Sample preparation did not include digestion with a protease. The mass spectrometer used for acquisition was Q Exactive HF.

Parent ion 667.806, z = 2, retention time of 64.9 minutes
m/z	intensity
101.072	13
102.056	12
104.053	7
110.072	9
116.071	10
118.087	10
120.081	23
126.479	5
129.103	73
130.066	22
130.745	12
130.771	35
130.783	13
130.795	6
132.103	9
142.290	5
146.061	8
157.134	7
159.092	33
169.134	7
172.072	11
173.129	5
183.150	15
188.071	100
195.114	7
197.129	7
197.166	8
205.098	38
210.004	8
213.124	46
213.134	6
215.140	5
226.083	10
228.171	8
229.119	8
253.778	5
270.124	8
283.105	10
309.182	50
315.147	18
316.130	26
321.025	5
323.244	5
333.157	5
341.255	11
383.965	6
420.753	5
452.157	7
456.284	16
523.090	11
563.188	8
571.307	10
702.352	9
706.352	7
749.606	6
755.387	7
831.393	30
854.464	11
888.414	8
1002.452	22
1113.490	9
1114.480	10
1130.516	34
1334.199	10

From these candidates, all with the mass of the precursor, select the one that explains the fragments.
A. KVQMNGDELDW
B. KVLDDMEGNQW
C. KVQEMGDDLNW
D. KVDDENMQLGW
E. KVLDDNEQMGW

Option: B; peptide: KVLDDMEGNQW. Counting the matched b and y ions gives 3 for A, 11 for B, 3 for C, 3 for D and 6 for E.

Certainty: 0.99
What each peak is:
ion	m/z
y1	205.098
b10	1130.516
Imm-W	159.092
b7	831.393
y2-NH3	316.130
b9	1002.452
y2-H2O	315.147
b4	456.284
Imm-Q	101.072
Imm-E	102.056
b3	341.255
b5	571.307
b10-NH3	1113.490
b6	702.352
b2	228.171
b8	888.414
Imm-M	104.053
b3-H2O	323.244
y2	333.157